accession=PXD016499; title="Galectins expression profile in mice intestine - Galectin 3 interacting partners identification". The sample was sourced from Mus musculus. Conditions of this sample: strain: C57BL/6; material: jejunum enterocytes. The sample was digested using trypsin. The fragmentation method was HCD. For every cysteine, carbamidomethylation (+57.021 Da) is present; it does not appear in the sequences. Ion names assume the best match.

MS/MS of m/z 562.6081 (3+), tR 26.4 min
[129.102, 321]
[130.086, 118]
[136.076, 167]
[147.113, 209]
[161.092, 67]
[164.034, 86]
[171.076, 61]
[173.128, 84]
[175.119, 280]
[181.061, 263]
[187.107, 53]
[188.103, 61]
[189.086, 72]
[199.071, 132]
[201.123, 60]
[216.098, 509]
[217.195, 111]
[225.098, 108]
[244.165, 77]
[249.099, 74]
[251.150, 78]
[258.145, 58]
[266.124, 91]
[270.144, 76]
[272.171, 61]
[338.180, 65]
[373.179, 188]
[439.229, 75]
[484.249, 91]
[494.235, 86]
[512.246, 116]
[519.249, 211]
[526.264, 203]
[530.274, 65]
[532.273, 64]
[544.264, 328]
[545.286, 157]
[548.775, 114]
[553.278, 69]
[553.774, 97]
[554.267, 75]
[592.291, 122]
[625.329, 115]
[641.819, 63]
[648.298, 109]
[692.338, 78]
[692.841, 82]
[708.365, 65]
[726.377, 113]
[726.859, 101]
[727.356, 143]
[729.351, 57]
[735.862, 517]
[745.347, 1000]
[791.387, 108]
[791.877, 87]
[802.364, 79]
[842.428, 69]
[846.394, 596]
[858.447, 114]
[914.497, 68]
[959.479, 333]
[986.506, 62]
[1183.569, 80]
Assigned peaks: internal ST-CO at 161.09, internal ST-H2O at 171.08, internal TV-CO at 173.13, y1 at 175.12, internal VS at 187.11, a2 at 188.10, internal ST at 189.09, b2-NH3 at 199.07, internal TV at 201.12, b2 at 216.10, internal SH at 225.10, internal HL at 251.15, internal SHL at 338.18, y6++ at 373.18, internal SHLT at 439.23, y4 at 519.25, y9++ at 548.78, y10++ at 592.29, y11++ at 641.82, y5 at 648.30, y12++ at 692.34, y12++ M+1 at 692.84, y13-H2O++ at 726.86, y13-NH3++ at 727.36, y13++ at 735.86, y6 at 745.35, y14-NH3++ at 791.39, y7 at 846.39, y8 at 959.48, y10 at 1183.57
Candidates: {"SQSTVSHLTPESQER": 0.99}
Mods: none
Mass error: +0.5 ppm
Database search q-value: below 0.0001
Residues the ladder does not order: S1-Q2, S12-E14